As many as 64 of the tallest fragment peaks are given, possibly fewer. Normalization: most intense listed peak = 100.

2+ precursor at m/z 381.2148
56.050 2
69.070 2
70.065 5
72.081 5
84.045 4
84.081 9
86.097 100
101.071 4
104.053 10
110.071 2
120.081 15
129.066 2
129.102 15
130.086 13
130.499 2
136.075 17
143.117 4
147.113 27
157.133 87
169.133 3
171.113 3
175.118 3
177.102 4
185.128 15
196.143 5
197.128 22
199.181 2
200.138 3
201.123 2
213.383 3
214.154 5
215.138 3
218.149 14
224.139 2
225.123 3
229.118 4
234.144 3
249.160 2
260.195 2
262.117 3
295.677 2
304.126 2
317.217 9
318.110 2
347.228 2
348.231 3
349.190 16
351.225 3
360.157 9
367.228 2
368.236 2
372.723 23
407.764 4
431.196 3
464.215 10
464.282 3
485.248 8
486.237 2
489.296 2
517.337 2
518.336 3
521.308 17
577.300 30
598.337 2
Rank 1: AILDMAK
Conf.: near certain, 98%
Could also be: none
Monoisotopic mass: 760.4153 Da
Intensity explained: 63%
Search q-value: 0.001
Protein match: ATP synthase subunit delta (atpH, A0ABY0UWZ8)
Protein positions: 13-19
Measured neutral mass: 760.415 Da
Order not shown by the fragments: A1-I2
Fragment annotation: Imm-K-NH3 at 84.081; Imm-L/I at 86.097; Imm-M at 104.053; y1-H2O at 129.102; y1-NH3 at 130.086; y1 at 147.113; a2 at 157.133; b2 at 185.128; y2-H2O at 200.138; y2-NH3 at 201.123; y2 at 218.149; LD internal at 229.118; DMA internal at 318.110; y3 at 349.190; LDM internal at 360.157; LDMA internal at 431.196; y4 at 464.215; y5 at 577.300

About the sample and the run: This sample is of Maribacter sp. MAR_2009_72 origin. For digestion, trypsin was used. Precursors were fragmented using HCD; instrument: Q Exactive HF.